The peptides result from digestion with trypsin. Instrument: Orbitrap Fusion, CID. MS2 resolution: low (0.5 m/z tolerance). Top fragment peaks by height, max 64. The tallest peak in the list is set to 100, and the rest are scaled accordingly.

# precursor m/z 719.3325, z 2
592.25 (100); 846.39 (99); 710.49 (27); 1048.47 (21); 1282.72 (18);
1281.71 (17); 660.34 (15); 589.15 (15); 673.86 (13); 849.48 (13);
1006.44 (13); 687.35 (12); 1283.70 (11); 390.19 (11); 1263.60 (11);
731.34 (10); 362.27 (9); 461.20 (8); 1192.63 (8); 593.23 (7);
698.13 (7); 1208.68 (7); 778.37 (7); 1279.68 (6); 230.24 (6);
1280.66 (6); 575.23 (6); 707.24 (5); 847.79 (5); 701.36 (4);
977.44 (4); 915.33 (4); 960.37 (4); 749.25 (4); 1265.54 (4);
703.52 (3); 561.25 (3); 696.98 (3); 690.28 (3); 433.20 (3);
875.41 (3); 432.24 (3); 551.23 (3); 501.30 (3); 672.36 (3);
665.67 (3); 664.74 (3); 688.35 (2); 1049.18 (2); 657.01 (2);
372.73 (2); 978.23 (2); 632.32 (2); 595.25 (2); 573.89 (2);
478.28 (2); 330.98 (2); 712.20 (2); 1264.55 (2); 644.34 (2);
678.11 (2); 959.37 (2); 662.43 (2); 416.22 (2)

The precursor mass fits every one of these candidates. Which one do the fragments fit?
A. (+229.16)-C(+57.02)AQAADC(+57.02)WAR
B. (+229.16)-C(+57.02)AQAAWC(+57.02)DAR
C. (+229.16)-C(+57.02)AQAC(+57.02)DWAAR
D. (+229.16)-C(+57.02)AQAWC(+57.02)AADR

Option A: (+229.16)-C(+57.02)AQAADC(+57.02)WAR. Match counts for b and y ions: 16 for A, 12 for B, 10 for C and 13 for D.

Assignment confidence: secure
Ion assignments: 592.25 (y4), 846.39 (b6), 710.49 (precursor-H2O++), 1048.47 (y9), 660.34 (b4), 589.15 (b3), 849.48 (y7), 1006.44 (b7), 390.19 (b1), 1263.60 (b9), 731.34 (b5), 362.27 (a1), 461.20 (b2), 1192.63 (b8), 593.23 (y4 iso1), 778.37 (y6), 575.23 (y4-NH3), 707.24 (y5), 977.44 (y8), 960.37 (y8-NH3), 561.25 (a3), 690.28 (y5-NH3), 433.20 (a2), 432.24 (y3), 632.32 (a4), 1264.55 (b9 iso1), 959.37 (y8-H2O)